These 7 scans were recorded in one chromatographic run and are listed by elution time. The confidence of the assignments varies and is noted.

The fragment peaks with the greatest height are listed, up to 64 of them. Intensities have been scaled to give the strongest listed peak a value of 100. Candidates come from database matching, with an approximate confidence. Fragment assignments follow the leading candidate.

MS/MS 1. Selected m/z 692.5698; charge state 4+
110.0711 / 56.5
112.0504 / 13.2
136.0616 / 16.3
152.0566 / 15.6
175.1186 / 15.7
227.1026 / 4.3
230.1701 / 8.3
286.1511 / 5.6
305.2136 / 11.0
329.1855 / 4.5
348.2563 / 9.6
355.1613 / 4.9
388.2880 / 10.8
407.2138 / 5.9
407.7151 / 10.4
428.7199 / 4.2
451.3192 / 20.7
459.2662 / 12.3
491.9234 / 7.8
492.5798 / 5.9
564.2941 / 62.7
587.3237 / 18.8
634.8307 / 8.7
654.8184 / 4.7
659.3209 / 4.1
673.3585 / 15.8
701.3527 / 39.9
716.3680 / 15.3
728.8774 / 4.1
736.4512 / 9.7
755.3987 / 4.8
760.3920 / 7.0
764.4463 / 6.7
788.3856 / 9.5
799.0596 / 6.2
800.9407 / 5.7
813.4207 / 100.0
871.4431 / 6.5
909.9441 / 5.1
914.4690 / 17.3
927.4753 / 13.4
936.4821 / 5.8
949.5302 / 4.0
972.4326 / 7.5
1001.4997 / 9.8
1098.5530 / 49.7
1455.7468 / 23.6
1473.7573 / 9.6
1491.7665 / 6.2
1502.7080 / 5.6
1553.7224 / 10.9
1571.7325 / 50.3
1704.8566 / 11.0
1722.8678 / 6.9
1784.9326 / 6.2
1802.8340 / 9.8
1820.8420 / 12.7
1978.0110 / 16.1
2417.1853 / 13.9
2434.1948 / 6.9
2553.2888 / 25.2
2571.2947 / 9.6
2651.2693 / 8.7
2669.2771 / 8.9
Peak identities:
175.1186  y1 +R
459.2662  y4 +GVQ
587.3237  y5 +Q
716.3680  y6 +E
813.4207  y7 +P
407.2138  y7 2+
914.4690  y8 +T
1001.4997  y9 +S
1098.5530  y10 +P
564.2941  b3 +(tmtpro)-GSD
701.3527  b4 +H
788.3856  b5 +S
1502.7080  b8 +S(ph)DK(tmtpro)
286.1511  y2-NH3
972.4326  b7-H3PO4
1571.7325  b9-H3PO4
673.3585  a4
760.3920  a5
227.1026  internal-PE
355.1613  internal-PEQ
110.0711  imm H
305.2136  tag ion
Top candidate: (tmtpro)-GSDHSS(ph)DK(tmtpro)S(ph)PSTPEQGVQR 95%
Chemical formula: C95[13C]14H179N29[15N]4O46P2
Calculated mass: 2766.2508 Da

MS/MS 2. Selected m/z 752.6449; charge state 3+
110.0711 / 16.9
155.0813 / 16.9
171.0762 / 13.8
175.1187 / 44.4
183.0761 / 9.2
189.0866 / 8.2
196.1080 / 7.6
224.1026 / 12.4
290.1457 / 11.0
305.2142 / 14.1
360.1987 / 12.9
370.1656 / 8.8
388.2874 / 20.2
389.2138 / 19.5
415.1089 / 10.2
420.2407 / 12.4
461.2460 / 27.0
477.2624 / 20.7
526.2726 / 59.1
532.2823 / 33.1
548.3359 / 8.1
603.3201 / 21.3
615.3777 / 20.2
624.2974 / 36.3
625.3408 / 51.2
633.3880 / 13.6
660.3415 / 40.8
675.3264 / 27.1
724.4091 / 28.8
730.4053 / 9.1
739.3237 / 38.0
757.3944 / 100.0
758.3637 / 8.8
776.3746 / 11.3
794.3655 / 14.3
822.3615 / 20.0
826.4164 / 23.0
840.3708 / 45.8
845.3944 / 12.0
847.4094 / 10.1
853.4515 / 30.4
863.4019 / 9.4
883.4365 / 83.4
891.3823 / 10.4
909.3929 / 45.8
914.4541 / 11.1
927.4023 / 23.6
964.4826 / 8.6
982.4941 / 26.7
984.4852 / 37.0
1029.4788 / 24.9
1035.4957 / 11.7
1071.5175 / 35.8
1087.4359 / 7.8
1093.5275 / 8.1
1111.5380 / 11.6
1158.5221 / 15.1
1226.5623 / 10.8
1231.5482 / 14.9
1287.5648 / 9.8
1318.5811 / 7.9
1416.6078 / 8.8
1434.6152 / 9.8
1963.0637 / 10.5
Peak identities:
175.1187  y1 +R
360.1987  y3 +AN
461.2460  y4 +T
532.2823  y5 +A
603.3201  y6 +A
660.3415  y7 +G
757.3944  y8 +P
420.2407  b1 +(tmtpro)-D
477.2624  b2 +G
624.2974  b3 +M(ox)
739.3237  b4 +D
840.3708  b5 +T
927.4023  b6 +S
1087.4359  b7 +C(cam)
826.4164  y9-H3PO4
883.4365  y10-H3PO4
984.4852  y11-H3PO4
1071.5175  y12-H3PO4
1231.5482  y13-H3PO4
1318.5811  y14-H3PO4
675.3264  b4-CH4SO
776.3746  b5-CH4SO
822.3615  b5-H2O
863.4019  b6-CH4SO
909.3929  b6-H2O
155.0813  internal-PG
171.0762  internal-TS-H2O
189.0866  internal-TS
305.2142  tag ion
Top candidate: (tmtpro)-DGM(ox)DTSC(cam)STGS(ph)PGAATANR 99%
Chemical formula: C77[13C]7H140N25[15N]2O39PS2
Calculated mass: 2254.9156 Da

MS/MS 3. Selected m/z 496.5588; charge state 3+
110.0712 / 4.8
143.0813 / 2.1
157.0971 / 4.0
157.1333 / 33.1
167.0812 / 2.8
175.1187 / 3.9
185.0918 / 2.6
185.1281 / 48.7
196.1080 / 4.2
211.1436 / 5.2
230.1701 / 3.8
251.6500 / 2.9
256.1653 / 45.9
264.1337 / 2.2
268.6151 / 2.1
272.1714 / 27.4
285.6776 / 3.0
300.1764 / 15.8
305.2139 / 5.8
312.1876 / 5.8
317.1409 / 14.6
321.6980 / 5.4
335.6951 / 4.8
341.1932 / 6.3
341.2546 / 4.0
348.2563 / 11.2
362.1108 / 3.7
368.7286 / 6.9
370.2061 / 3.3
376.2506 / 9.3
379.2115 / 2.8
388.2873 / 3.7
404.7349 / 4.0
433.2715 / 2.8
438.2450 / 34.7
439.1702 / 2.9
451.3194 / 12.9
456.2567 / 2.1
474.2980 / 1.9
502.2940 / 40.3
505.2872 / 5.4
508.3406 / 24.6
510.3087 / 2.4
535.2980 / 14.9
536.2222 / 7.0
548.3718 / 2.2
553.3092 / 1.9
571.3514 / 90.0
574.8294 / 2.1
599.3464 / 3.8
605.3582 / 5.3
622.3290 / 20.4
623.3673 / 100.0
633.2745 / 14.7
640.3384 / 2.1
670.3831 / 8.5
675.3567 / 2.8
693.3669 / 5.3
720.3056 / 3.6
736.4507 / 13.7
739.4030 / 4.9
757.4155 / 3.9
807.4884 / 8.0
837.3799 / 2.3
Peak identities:
175.1187  y1 +R
272.1714  y2 +P
439.1702  y3 +S(ph)
536.2222  y4 +P
268.6151  y4 2+
633.2745  y5 +P
317.1409  y5 2+
720.3056  y6 +S
376.2506  b1 +(tmtpro)-A
433.2715  b2 +G
341.1932  y3-H3PO4
438.2450  y4-H3PO4
535.2980  y5-H3PO4
622.3290  y6-H3PO4
693.3669  y7-H3PO4
502.2940  b3-H3PO4
599.3464  b4-H3PO4
670.3831  b5-H3PO4
757.4155  b6-H3PO4
837.3799  b6-H2O
348.2563  a1
362.1108  internal-PPS(ph)
305.2139  tag ion
Top candidate: (tmtpro)-AGS(ph)PASPPS(ph)PR 99%
Chemical formula: C51[13C]7H97N15[15N]2O24P2
Calculated mass: 1486.6543 Da

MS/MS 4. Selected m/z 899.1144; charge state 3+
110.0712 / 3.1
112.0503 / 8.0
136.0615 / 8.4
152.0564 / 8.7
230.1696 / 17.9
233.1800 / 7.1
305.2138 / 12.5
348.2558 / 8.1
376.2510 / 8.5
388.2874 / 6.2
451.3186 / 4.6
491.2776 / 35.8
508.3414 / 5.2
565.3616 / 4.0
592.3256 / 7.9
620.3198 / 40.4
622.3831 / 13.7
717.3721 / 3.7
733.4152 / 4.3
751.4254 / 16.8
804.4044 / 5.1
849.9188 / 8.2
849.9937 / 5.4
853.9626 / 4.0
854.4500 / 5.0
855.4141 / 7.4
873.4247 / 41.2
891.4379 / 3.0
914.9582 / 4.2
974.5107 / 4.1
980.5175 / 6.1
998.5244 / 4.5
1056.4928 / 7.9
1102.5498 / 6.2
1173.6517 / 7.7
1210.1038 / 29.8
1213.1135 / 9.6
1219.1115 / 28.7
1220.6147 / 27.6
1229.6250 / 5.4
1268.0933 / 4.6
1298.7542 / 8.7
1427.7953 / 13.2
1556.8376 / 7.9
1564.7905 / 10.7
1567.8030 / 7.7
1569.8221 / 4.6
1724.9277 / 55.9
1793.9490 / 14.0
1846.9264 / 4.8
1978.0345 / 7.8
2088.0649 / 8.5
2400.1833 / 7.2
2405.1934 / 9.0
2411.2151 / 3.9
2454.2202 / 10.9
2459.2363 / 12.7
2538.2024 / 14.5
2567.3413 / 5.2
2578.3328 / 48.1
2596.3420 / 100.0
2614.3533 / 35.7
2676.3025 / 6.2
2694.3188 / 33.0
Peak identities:
451.3186  y1 +K(tmtpro)
508.3414  y2 +G
565.3616  y3 +G
622.3831  y4 +G
751.4254  y5 +E
1298.7542  y7 +K(tmtpro)D
1427.7953  y8 +E
1556.8376  y9 +E
1724.9277  y11 +PA
376.2510  b1 +(tmtpro)-A
491.2776  b2 +D
620.3198  b3 +E
717.3721  b4 +P
804.4044  b5 +S
733.4152  y5-H2O
853.9626  y11-H2O 2+
854.4500  y11-NH3 2+
1793.9490  y12-H3PO4
1978.0345  y14-H3PO4
873.4247  b6-H3PO4
1846.9264  b12-H3PO4
348.2558  a1
592.3256  a3
974.5107  internal-PAEEK(tmtpro)D
305.2138  tag ion
Top candidate: (tmtpro)-ADEPSS(ph)PAEEK(tmtpro)DEGGGK(tmtpro) 99%
Chemical formula: C92[13C]21H183N22[15N]6O44P
Calculated mass: 2694.3207 Da

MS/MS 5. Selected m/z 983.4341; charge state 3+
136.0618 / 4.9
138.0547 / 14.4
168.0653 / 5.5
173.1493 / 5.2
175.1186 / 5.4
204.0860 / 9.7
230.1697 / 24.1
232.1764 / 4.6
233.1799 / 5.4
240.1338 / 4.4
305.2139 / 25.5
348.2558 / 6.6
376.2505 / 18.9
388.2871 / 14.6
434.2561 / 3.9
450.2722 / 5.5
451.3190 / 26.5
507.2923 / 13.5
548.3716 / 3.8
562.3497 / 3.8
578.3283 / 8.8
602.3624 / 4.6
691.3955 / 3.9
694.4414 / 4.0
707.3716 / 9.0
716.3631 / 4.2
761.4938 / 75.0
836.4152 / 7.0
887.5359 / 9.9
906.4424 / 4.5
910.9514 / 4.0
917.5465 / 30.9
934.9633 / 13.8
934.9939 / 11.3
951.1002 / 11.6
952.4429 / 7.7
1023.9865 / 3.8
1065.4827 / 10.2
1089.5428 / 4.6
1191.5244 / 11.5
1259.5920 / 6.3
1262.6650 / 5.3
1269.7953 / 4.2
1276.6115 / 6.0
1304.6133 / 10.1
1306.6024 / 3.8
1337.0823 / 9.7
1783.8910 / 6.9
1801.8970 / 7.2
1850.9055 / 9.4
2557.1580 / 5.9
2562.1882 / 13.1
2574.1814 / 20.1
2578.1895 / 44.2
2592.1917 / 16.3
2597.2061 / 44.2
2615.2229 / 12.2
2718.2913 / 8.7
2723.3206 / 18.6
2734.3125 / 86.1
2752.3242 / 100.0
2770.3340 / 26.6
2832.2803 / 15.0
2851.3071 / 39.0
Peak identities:
451.3190  y1 +K(tmtpro)
761.4938  y4 +PGR
376.2505  b1 +(tmtpro)-A
507.2923  b2 +M
578.3283  b3 +A
707.3716  b4 +E
836.4152  b5 +E
1065.4827  b7 +DN
917.5465  y6-H3PO4
1262.6650  y9-H3PO4
1191.5244  b9-H3PO4
1304.6133  b10-H3PO4
348.2558  a1
305.2139  tag ion
Top candidate: (tmtpro)-AMAEEDNGS(ph)IGEETDSS(ph)PGRK(tmtpro) 80% or (tmtpro)-AMAEEDNGS(ph)IGEETDS(ph)SPGRK(tmtpro) 15%
Positional isomers that this scan does not fully resolve.

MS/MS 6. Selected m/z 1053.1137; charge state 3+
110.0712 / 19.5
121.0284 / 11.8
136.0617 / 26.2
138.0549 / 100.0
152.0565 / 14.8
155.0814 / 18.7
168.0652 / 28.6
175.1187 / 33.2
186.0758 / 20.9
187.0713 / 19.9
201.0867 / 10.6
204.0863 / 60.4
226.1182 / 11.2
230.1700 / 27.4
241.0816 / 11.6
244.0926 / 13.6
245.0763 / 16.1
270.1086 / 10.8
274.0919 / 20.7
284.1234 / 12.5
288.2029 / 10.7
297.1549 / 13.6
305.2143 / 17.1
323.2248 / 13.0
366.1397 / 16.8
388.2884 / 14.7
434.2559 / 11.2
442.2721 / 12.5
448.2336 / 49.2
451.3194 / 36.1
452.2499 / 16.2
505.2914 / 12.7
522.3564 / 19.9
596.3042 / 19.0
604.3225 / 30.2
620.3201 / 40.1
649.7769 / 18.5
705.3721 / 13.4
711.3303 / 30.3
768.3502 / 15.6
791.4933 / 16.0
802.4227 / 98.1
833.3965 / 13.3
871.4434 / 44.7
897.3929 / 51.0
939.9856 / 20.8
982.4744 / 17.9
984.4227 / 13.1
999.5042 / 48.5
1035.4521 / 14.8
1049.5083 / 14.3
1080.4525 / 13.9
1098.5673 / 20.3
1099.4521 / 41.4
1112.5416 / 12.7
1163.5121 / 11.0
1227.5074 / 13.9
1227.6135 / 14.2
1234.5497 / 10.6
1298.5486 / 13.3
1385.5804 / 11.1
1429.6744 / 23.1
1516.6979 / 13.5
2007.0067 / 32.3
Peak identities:
175.1187  y1 +R
288.2029  y2 +L
448.2336  y3 +C(cam)
604.3225  y5 +GV
705.3721  y6 +T
802.4227  y7 +P
452.2499  b1 +(tmtpro)-M(ox)
596.3042  b3 +GS
711.3303  b4 +D
768.3502  b5 +G
897.3929  b6 +E
984.4227  b7 +S
1099.4521  b8 +D
1227.5074  b9 +Q
1298.5486  b10 +A
1385.5804  b11 +S
871.4434  y8-H3PO4
999.5042  y9-H3PO4
1080.4525  y9-NH3
1098.5673  y10-H3PO4
1227.6135  y11-H3PO4
1429.6744  y13-H3PO4
1516.6979  y14-H3PO4
833.3965  b6-CH4SO
1035.4521  b8-CH4SO
1163.5121  b9-CH4SO
1234.5497  b10-CH4SO
187.0713  internal-GE
244.0926  internal-DQ
245.0763  internal-DE
305.2143  tag ion
Top candidate: (tmtpro)-M(ox)GSDGESDQASGTSSDEVQS(ph)PTGVC(cam)LR 99%
Chemical formula: C114[13C]7H199N34[15N]2O56PS2
Calculated mass: 3156.3185 Da

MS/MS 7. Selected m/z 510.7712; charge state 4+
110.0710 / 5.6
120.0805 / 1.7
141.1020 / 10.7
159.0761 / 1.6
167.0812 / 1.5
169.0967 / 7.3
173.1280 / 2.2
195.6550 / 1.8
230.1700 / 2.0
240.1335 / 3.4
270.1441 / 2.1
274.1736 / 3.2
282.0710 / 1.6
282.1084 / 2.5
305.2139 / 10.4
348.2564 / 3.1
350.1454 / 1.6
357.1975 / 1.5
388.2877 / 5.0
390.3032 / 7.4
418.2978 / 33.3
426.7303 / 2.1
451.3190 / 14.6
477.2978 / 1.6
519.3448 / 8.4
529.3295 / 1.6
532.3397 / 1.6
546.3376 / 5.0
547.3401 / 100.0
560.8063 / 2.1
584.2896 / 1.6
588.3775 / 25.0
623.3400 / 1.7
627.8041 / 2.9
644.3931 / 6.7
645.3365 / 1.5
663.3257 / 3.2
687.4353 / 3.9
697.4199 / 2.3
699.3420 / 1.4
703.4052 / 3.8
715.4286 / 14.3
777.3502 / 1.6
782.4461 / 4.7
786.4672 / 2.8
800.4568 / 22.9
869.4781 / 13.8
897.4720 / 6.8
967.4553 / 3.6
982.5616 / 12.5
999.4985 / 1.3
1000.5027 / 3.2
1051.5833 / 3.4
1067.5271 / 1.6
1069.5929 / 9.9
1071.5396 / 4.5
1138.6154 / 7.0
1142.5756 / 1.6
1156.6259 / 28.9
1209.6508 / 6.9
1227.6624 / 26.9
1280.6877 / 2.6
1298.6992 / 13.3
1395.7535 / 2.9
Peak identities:
451.3190  y1 +K(tmtpro)
588.3775  y2 +H
703.4052  y3 +D
800.4568  y4 +P
967.4553  y5 +S(ph)
584.2896  y7 2+ +SL
627.8041  y8 2+ +S
663.3257  y9 2+ +A
418.2978  b1 +(tmtpro)-L
547.3401  b2 +E
644.3931  b3 +P
715.4286  b4 +A
786.4672  b5 +A
782.4461  y4-H2O
869.4781  y5-H3PO4
982.5616  y6-H3PO4
1069.5929  y7-H3PO4
1156.6259  y8-H3PO4
1227.6624  y9-H3PO4
1298.6992  y10-H3PO4
1395.7535  y11-H3PO4
529.3295  b2-H2O
697.4199  b4-H2O
390.3032  a1
519.3448  a2
687.4353  a4
141.1020  internal-PA-CO
159.0761  internal-AS
169.0967  internal-PA
240.1335  internal-PAA
350.1454  internal-PDH
110.0710  imm H
305.2139  tag ion
Top candidate: (tmtpro)-LEPAASSLS(ph)PDHK(tmtpro) 98%
Chemical formula: C74[13C]14H145N18[15N]4O30P
Calculated mass: 2039.0586 Da

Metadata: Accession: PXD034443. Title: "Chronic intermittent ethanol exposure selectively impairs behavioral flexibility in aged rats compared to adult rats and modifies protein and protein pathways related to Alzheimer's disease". The origin of the sample is Rattus norvegicus. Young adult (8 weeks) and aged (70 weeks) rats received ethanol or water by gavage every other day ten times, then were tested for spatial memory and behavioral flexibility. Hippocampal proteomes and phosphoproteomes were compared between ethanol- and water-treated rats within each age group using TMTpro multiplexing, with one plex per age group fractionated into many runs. Conditions of this sample: material: hippocampus; time: aged (70 weeks old at start); extract: phosphopeptide enrichment; tmt mix: ethanol gavage and water gavage rats; fraction: 11. The digestion used trypsin. What were the spectra measured on? Q Exactive HF.